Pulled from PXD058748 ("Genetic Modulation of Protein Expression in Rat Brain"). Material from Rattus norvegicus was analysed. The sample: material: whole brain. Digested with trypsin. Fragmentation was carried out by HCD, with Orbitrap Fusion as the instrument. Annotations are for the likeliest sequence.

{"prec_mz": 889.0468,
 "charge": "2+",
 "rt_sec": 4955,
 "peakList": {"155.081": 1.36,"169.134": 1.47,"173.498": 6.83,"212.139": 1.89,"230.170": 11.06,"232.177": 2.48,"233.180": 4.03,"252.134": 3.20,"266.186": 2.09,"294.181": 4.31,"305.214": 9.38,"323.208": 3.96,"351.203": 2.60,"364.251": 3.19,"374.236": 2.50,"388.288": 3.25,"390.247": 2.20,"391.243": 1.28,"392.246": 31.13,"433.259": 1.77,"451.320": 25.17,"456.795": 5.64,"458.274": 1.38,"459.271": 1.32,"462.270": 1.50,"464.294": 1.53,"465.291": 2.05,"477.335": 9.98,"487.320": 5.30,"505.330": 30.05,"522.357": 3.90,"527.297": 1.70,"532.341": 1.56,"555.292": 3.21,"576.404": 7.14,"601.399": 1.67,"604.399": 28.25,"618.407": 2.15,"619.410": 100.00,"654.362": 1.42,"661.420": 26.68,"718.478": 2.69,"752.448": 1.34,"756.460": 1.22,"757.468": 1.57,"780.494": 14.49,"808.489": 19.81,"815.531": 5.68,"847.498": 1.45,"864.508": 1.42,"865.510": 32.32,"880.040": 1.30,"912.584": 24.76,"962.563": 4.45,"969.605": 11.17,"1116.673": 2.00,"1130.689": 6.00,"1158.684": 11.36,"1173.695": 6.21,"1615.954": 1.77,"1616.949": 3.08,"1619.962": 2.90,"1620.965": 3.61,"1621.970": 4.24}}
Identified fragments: internal-GP = 155.081 | internal-GPP = 252.134 | internal-PPV = 294.181 | tag ion = 305.214 | internal-GPPV = 351.203 | a1 = 364.251 | b1 = 392.246 | y1 = 451.320 | y6²⁺ = 456.795 | internal-PPVPA = 462.270 | a2 = 477.335 | b2-H2O = 487.320 | b2 = 505.330 | y2 = 522.357 | a3 = 576.404 | y3-H2O = 601.399 | b3 = 604.399 | y3 = 619.410 | b4 = 661.420 | y4 = 718.478 | a5 = 780.494 | b5 = 808.489 | y5 = 815.531 | b6-H2O = 847.498 | b6 = 865.510 | prec-H2O²⁺ = 880.040 | y6 = 912.584 | b7 = 962.563 | y7 = 969.605 | y8 = 1116.673 | a9 = 1130.689 | b9 = 1158.684 | y9 = 1173.695
Possible identities:
#1 (+304.21)-SLVGFGPPVPAK(+304.21) | 0.99
Modified residues: a TMTpro tag on the N-terminus and a TMTpro tag on K12; Chemical formula: C72[13C]14H139N15[15N]4O20; Mass error: -0.2 ppm; Share of listed intensity explained: 84%; Backbone bonds with an ion: 11 of 11; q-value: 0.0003; Neutral mass: 1776.079 Da; Stretches of unproven order: none